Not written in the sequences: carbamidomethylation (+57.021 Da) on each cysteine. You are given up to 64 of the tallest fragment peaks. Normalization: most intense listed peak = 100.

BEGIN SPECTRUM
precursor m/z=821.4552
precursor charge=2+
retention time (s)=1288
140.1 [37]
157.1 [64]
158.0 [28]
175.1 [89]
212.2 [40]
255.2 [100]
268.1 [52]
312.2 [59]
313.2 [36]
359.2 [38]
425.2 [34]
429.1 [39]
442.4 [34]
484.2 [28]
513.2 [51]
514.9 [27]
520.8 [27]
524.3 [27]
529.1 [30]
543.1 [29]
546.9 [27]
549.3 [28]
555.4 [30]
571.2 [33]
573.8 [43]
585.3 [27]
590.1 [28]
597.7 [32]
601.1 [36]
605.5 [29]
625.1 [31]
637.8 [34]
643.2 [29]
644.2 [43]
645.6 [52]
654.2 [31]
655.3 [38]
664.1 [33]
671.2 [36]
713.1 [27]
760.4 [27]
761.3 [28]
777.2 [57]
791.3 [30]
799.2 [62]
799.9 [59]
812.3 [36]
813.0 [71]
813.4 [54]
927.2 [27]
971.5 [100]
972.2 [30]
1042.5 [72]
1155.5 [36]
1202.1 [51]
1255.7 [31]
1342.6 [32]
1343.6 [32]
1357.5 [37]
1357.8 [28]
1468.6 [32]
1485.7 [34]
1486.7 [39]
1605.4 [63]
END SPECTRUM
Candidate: RKTTLAPNTQTASPR
Confidence in the match: 0.99
Mods: none
Elemental formula: C68H120N24O23
Error: +0.0 ppm
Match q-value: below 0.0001
Neutral mass: 1640.896 Da
Ion assignments: {"157.1": "y1-H2O", "175.1": "y1", "268.1": "b2-NH3", "359.2": "y3", "760.4": "y7", "812.3": "precursor-H2O++", "971.5": "y9", "1042.5": "y10", "1155.5": "y11", "1357.8": "y13", "1485.7": "y14", "1486.7": "y14 M+1"}

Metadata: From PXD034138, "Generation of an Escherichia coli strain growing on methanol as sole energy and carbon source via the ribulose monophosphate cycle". Taxonomy: Escherichia coli. Recorded for this sample: material: cells. Proteolysis was carried out with trypsin. Mass spectrometer used: Orbitrap Fusion Lumos. MS2 resolution: low (0.5 m/z tolerance).